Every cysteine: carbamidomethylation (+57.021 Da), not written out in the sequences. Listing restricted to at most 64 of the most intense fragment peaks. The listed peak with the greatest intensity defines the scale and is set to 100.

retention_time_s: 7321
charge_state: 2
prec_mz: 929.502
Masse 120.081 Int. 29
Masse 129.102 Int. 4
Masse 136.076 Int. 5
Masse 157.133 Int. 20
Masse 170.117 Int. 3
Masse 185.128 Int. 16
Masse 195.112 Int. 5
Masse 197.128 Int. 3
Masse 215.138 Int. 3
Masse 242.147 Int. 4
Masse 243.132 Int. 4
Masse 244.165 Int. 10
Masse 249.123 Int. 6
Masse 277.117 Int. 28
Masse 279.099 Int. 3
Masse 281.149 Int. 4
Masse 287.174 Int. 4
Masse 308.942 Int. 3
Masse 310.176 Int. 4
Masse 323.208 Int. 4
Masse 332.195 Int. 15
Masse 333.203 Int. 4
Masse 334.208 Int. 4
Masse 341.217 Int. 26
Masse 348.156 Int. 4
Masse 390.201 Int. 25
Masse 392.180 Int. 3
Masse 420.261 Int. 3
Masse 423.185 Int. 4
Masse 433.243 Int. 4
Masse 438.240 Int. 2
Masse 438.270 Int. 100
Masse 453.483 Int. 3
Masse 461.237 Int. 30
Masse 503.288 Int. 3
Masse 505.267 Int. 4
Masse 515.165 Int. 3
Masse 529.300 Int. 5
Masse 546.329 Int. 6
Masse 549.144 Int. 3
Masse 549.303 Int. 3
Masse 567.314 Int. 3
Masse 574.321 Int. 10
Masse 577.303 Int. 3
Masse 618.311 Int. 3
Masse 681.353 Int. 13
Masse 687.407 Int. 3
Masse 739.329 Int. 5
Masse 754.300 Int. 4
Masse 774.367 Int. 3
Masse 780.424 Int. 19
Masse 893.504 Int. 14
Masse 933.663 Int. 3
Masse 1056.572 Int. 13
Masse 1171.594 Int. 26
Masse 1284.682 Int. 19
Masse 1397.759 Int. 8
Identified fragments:
Imm-F 120.08
y1-H2O 129.10
Imm-Y 136.08
a2 157.13
b2 185.13
int PP 195.11
int EL-CO 215.14
int EL 243.13
y2 244.17
int FE-CO 249.12
int FE 277.12
int DY 279.10
y3-H2O 323.21
b3 332.20
y3 341.22
int IFE 390.20
int LDY 392.18
y4-H2O 420.26
a4 433.24
y4 438.27
b4 461.24
int IFEL 503.29
int LLDY 505.27
a5 546.33
y5-H2O 549.30
y5 567.31
b5 574.32
y6 681.35
b6 687.41
y7 780.42
y8 893.50
y9 1056.57
y10 1171.59
y11 1284.68
y12 1397.76
Putative peptide: AIFELLDYIVNEPPPK, 0.99
Formula: C89H136N18O25; Monoisotopic mass: 1856.9924 Da; Intensity explained: 86%; Backbone bonds with an ion: 13 of 15; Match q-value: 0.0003; Precursor neutral mass: 1856.989 Da; Order not fixed by the main ion series: A1-I2, P15-K16

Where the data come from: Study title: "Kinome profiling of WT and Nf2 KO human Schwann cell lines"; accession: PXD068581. The sample material stems from Homo sapiens. Conditions of this sample: strain: hTERT ipn02.3 2lambda Schwann cell line; material: cultured Schwann cells; genotype: NF2 knockout; clone: NF2 knockout clone 3; medium: DMEM with 10% fetal bovine serum; extract: multiplexed kinase inhibitor bead (MIB) enrichment. Proteins were proteolysed with trypsin. Fragmentation was carried out by HCD, with Q Exactive HF as the instrument.